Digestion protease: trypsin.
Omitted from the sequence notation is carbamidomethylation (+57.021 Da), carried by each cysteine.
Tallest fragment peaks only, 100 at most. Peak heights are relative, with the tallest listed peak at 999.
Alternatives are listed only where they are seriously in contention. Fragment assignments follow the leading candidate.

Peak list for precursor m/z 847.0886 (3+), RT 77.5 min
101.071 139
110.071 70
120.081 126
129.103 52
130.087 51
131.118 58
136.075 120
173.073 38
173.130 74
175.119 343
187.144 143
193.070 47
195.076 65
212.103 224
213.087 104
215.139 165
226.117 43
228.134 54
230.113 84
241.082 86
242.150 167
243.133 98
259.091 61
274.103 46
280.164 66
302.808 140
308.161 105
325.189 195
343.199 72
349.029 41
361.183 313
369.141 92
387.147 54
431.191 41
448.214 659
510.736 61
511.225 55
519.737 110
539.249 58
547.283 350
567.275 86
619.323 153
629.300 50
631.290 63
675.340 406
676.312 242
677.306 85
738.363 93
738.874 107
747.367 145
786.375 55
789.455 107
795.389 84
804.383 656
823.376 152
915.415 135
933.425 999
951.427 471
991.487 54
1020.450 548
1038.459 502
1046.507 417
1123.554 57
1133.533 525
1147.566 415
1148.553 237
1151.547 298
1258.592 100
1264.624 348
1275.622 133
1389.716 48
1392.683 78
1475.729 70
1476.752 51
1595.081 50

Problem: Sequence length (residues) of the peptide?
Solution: Residue count: 22.

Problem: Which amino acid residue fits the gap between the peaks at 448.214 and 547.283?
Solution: The step is 99.069; valine (V) has residue mass 99.068 and matches it.

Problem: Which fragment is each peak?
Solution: 101.071 Q immonium, 110.071 H immonium, 120.081 F immonium, 175.119 y1, 187.144 internal TL-CO, 212.103 internal QT-H2O, 215.139 internal TL, 228.134 internal LN, 230.113 internal QT, 241.082 internal EE-H2O, 242.150 internal LQ, 243.133 internal LE, 259.091 internal EE, 274.103 internal SGE, 325.189 internal LQT-H2O, 343.199 internal LQT, 361.183 y3, 431.191 y4-NH3, 448.214 y4, 510.736 b9-H2O++, 511.225 b9-NH3++, 519.737 b9++, 539.249 b5, 547.283 y5, 567.275 b10-H2O++, 629.300 y11-H2O++, 675.340 y6, 676.312 b6, 738.363 b13-H2O++, 738.874 b13-NH3++, 747.367 b13++, 786.375 y7-H2O, 795.389 b14-NH3++, 804.383 y7, 823.376 b7, 915.415 y8-H2O, 933.425 y8, 951.427 b8, 1020.450 b9-H2O, 1038.459 b9, 1046.507 y9, 1123.554 a10, 1133.533 b10-H2O, 1147.566 y10, 1151.547 b10, 1258.592 y11-NH3, 1264.624 b11, 1275.622 y11, 1392.683 b12, 1475.729 b13-H2O

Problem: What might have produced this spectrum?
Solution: [Gln->pyro-Glu]-QALNEHFQSILQTLEEQVSGER (prob. 99%)

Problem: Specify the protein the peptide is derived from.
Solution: Amyloid beta precursor like protein 1 (Aplp1, Q03157, Mus musculus), residues 352 to 373 (not unique: other genes encoding it, 1).

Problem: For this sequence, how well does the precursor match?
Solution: The calculated m/z comes out at 847.0856, for an error of +3.5 ppm.

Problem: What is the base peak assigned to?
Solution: The peak at m/z 933.425 comes from y8, that is, the last 8 residues (EEQVSGER), charge 1+.

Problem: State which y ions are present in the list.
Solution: y1, y3, y4, y5, y6, y7, y8, y9, y10 and y11.